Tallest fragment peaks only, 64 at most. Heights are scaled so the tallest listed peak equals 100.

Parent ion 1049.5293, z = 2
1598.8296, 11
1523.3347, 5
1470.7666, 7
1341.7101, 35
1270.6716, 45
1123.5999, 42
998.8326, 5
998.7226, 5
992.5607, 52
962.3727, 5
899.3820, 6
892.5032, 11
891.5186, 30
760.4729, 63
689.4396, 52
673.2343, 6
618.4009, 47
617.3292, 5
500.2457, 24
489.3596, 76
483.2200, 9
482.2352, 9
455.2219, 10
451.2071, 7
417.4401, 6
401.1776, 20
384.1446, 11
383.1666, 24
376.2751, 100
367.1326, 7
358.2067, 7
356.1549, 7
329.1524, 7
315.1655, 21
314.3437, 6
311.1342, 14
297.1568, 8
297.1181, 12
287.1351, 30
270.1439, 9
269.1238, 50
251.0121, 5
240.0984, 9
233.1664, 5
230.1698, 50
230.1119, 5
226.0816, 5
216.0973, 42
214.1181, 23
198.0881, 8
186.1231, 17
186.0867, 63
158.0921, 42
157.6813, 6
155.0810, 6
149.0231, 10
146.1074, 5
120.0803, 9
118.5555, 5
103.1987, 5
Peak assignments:
* 376.28 = y1
* 489.36 = y2
* 618.40 = y3
* 689.44 = y4
* 760.47 = y5
* 891.52 = y6
* 992.56 = y7
* 1123.60 = y8
* 1270.67 = y9
* 1341.71 = y10
* 186.09 = b2
* 287.14 = b3
* 401.18 = b4
* 500.25 = b5
* 269.12 = b3-18
* 383.17 = b4-18
* 482.24 = b5-18
* 483.22 = b5-17
* 158.09 = a2
* 186.12 = int(NV-28)
* 198.09 = int(TN-18)
* 214.12 = int(NV)
* 216.10 = int(TN)
* 297.16 = int(TNV-18)
* 315.17 = int(TNV)
* 120.08 = immonium F
* 230.17 = intact tag
Leading candidate: NATNVEQAFMTMAAEIK[TMT6plex]
Assignment confidence: very high
Theoretical neutral mass: 2097.0438 Da | Mass error: +0.1 ppm | Matched intensity: 81% | Protein: Ras-related protein Rab-1B (Rab1b, Q9D1G1) | Location: 154-170 | Organism: Mus musculus | Order taken from the database: N1-A2, E6-Q7

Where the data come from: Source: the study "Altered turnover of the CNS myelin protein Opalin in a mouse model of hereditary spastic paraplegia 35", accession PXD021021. Organism(s): Mus musculus. Sample conditions: material: brain myelin; mixed conditions: wild type and FA2H knockout at 6, 13 and 17 months. Protease: trypsin. What were the spectra measured on? LTQ Orbitrap Velos. Note that fragments of known charge are reported as if singly charged.